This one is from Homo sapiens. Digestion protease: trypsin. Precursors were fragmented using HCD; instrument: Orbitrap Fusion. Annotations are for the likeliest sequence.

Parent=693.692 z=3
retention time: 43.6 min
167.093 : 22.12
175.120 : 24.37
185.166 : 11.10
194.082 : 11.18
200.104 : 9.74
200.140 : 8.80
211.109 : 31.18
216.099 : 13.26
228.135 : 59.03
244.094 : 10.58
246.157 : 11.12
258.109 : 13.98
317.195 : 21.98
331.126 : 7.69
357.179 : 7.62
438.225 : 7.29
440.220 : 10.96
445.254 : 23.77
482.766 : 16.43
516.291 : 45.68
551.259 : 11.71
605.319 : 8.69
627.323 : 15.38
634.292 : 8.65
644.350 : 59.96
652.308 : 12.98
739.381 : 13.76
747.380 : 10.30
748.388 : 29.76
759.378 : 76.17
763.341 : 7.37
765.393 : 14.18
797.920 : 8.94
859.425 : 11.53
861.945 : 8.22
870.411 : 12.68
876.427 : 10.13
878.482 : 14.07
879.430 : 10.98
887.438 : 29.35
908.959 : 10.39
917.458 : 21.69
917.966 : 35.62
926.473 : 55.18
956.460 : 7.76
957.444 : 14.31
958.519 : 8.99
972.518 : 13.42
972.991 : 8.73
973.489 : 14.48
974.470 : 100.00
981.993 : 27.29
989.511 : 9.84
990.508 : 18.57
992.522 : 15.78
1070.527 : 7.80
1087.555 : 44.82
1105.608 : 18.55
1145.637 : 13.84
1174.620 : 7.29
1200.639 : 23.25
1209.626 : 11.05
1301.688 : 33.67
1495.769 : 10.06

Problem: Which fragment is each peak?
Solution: y9 at 974.470, y7 at 759.378, y6 at 644.350, b2 at 228.135, y16^2 at 926.473, y5 at 516.291, y10 at 1087.555, y16-17^2 at 917.966, y12 at 1301.688, b2-17 at 211.109, y13^2 at 748.388, y8 at 887.438, y17-17^2 at 981.993, y1 at 175.120, y4 at 445.254, y11 at 1200.639, y3 at 317.195, b16^2 at 917.458, y17^2 at 990.508, b9 at 1105.608, b8 at 992.522, y6-17 at 627.323, y9-17 at 957.444, internal QE at 258.109, y13-18^2 at 739.381, internal SQ at 216.099, y8-17 at 870.411, internal EQVH[Carbamidomethyl] at 551.259, y2 at 246.157, b7 at 879.430, b7^2 at 440.220, internal QD at 244.094, y13 at 1495.769, internal QA at 200.104, y14^2 at 797.920, a2 at 200.140, y15^2 at 861.945, y10-17 at 1070.527, y9-18 at 956.460, internal SQD at 331.126, b3 at 357.179, b10-18 at 1174.620

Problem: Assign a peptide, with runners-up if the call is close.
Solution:
1. VQEQVH[Carbamidomethyl]TLLSQDQAQAAR - 90%

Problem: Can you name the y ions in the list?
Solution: y1, y2, y3, y4, y5, y6, y7, y8, y9, y10, y11, y12, y13, y14, y15, y16 and y17.